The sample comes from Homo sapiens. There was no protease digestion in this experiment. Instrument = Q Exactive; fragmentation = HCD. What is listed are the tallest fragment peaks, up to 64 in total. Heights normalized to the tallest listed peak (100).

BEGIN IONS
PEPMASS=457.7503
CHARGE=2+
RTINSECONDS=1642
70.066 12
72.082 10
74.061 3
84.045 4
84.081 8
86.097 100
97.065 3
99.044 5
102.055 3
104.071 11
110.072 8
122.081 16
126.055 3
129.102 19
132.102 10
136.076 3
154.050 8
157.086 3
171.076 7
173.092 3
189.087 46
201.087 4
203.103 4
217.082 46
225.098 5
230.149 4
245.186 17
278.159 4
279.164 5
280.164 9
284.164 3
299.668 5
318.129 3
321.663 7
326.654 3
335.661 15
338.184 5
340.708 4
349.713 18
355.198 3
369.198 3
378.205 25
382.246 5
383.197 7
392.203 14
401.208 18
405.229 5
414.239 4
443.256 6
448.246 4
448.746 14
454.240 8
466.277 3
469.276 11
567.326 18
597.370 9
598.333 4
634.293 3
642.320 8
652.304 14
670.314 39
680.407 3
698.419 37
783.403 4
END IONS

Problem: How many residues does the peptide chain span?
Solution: 8 residues.

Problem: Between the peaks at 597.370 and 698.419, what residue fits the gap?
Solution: The residue mass of threonine (T) is 101.048, which matches the gap of 101.049.

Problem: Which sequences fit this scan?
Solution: SETKSHLL (secure)

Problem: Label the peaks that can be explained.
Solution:
74.06	Imm-T
84.05	Imm-E-H2O
84.08	Imm-K-NH3
86.10	Imm-L/I
102.06	Imm-E
110.07	Imm-H
132.10	y(1)
189.09	a(2)
217.08	b(2)
225.10	int(SH)
230.15	int(TK)
245.19	y(2)
318.13	b(3)
326.65	b(6)-H2O++
335.66	b(6)++
338.18	int(SHL)
340.71	y(6)-H2O++
349.71	y(6)++
382.25	y(3)
383.20	b(7)-H2O++
392.20	b(7)++
405.23	y(7)-H2O++
414.24	y(7)++
448.75	precursor-H2O++
454.24	int(TKSH)
466.28	int(KSHL)
469.28	y(4)
597.37	y(5)
642.32	a(6)
652.30	b(6)-H2O
670.31	b(6)
680.41	y(6)-H2O
698.42	y(6)
783.40	b(7)

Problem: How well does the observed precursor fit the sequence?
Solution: Computed m/z 457.7507, giving -0.9 ppm error.

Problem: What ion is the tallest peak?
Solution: Peak m/z 86.097 -> Imm-L/I: the immonium ion of leucine or isoleucine.